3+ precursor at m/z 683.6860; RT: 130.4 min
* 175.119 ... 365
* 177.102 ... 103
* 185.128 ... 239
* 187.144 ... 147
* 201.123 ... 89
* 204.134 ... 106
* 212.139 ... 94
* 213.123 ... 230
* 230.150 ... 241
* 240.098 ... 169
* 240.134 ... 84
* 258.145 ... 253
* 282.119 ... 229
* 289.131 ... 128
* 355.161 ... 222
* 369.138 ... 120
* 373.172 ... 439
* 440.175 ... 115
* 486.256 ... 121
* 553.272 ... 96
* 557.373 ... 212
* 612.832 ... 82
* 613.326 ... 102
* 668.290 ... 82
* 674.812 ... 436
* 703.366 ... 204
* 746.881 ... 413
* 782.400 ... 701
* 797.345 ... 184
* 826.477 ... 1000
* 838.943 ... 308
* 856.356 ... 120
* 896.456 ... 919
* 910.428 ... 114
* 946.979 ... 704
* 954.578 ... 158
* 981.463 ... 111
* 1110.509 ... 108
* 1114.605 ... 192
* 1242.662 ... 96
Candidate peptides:
1) [Carbamidomethyl]-VTDIASYQC[Carbamidomethyl]KPGDVVAIR - fairly high, 85%
Mods: carbamidomethylation on the N-terminus and carbamidomethylation on C9
Calculated mass: 2048.0361 Da
Share of listed intensity explained: 73%
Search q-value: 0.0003
Observed mass: 2048.036 Da
Peak annotations: y8+ at 826.477; y16++ at 896.456; y17++ at 946.979; y14++ at 782.400; b3+ at 373.172; y13++ at 746.881; y1+ at 175.119; y15++ at 838.943; b2+ at 258.145; a2+ at 230.150; int. IA at 185.128; b3-H2O+ at 355.161; y5+ at 557.373; y12++ at 703.366; y10+ at 1114.605; y9+ at 954.578; int. C[Carbamidomethyl]K at 289.131; b4+ at 486.256; y11-NH3++ at 613.326; y11+ at 1242.662; b2-H2O+ at 240.134; y11-H2O++ at 612.832

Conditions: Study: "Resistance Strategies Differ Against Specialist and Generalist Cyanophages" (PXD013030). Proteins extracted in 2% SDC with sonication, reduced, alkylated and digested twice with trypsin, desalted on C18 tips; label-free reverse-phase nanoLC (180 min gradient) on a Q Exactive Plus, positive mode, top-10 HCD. Conditions of this sample: organism: Synechococcus; treatment: uninfected. The proteins were cleaved with trypsin. Precursor fragmentation: HCD.